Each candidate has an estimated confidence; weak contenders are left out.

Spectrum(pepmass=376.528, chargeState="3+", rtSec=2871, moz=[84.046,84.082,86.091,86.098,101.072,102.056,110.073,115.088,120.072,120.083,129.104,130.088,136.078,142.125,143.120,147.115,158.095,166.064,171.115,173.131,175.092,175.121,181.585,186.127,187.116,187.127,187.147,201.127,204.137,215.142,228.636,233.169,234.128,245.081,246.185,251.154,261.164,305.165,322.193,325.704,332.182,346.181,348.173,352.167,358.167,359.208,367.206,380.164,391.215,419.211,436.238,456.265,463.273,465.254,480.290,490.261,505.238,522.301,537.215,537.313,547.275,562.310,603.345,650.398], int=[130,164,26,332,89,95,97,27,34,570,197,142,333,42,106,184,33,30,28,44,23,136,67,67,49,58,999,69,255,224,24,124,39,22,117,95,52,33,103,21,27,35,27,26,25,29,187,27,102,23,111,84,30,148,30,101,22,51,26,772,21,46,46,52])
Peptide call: LHVDPENFR via the M+1 peak
Conf.: 0.85
Competing matches: another sequence or form 0.15
Chemical formula: C50H75N15O15 | Calculated monoisotopic mass: 1125.5567 Da | Intensity explained: 28% | Bonds covered: 6 of 8 | Residues whose order the peaks leave open: L1-H2, V3-D4
Assignments:
immonium E-H2O: 84.046
immonium L/I: 86.098
immonium E: 102.056
immonium H: 110.073
immonium F: 120.083
y1-NH3+: 158.095
y1+: 175.121
b2+: 251.154
y2-NH3+: 305.165
y2+: 322.193
b6++: 346.181
internal-HVD: 352.167
y3-NH3+: 419.211
y3+: 436.238
b4+: 465.254
y4-H2O+: 547.275
b5+: 562.310
Further peaks fit a co-eluting peptide: TLGLYGK/2 at m/z 376.22, with y1+ 147.115, y2+ 204.137, b2+ 215.142, y3+ 367.206, y4+ 480.290, y5+ 537.313, y6+ 650.398

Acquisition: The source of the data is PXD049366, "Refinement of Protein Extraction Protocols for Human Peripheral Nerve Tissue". This one is from Homo sapiens. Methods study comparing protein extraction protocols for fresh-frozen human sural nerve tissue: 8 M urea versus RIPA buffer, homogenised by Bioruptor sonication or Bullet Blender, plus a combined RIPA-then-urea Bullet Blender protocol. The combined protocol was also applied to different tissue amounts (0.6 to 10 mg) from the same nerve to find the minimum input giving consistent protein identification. Experimental condition: material: sural nerve tissue, fresh frozen; extract: RIPA buffer then 8 M urea, Bullet Blender; dose: 4700 µg tissue. Proteins were digested with trypsin. How were the spectra acquired? On Orbitrap Eclipse, using HCD.